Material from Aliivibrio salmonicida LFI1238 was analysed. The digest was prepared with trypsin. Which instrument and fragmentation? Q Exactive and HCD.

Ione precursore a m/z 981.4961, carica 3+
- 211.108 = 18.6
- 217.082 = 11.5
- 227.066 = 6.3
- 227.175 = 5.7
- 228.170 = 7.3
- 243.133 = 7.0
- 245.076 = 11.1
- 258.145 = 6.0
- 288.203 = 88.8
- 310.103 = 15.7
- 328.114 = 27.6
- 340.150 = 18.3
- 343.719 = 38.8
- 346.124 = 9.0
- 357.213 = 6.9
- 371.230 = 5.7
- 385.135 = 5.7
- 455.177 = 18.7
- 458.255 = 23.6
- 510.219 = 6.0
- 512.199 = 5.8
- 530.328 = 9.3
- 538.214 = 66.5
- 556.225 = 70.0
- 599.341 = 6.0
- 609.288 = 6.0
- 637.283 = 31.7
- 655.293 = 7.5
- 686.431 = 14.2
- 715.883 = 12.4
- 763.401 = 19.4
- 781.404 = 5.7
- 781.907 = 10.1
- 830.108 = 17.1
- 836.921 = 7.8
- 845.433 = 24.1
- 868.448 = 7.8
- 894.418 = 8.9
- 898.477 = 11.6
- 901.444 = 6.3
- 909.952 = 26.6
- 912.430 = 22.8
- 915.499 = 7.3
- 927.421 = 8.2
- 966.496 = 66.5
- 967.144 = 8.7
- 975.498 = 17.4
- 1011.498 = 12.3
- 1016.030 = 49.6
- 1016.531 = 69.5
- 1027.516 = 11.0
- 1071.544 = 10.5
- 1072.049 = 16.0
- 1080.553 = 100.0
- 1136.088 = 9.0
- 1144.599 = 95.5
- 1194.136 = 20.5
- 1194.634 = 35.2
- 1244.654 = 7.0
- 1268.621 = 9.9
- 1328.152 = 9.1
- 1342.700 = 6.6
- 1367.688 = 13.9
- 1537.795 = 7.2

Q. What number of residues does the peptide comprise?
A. 26 residues in total.

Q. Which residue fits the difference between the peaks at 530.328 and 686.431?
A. The interval measures 156.103 and matches arginine (R), residue mass 156.101.

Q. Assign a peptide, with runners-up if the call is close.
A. (pyro)-QVEDTVKEVLEQMATTLEGGDRIEIR
Confidence: firm

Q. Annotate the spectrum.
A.
* 1080.55 = y19(2+)
* 1144.60 = y20(2+)
* 288.20 = y2
* 556.23 = b5
* 1016.53 = y18(2+)+i
* 538.21 = b5-H2O
* 966.50 = y17(2+)
* 1016.03 = y18(2+)
* 343.72 = y5(2+)
* 1194.63 = y21(2+)+i
* 637.28 = b6-H2O
* 328.11 = int. EDT-H2O
* 909.95 = y16(2+)
* 845.43 = y15(2+)
* 458.26 = y8(2+)
* 912.43 = b8
* 1194.14 = y21(2+)
* 455.18 = b4
* 211.11 = b2
* 340.15 = b3
* 975.50 = prec-H2O(3+)
* 1072.05 = y19-H2O(2+)+i
* 686.43 = y5
* 715.88 = y13(2+)
* 1011.50 = b9
* 898.48 = y8-NH3
* 217.08 = int. DT
* 245.08 = int. ED
* 1027.52 = y9-NH3
* 1071.54 = y19-H2O(2+)
* 781.91 = y14(2+)+i
* 530.33 = y4
* 1328.15 = b24(2+)
* 1136.09 = y20-NH3(2+)
* 346.12 = int. EDT
* 894.42 = b8-H2O
* 836.92 = y15-NH3(2+)
* 868.45 = y23(3+)
* 655.29 = b6
* 915.50 = y8
* 228.17 = int. VK
* 243.13 = int. LE
* 1244.65 = y22(2+)
* 357.21 = int. VKE
* 1342.70 = y12-NH3
* 901.44 = y16-NH3(2+)
* 227.07 = int. ED-H2O
* 258.15 = int. KE
* 781.40 = y14(2+)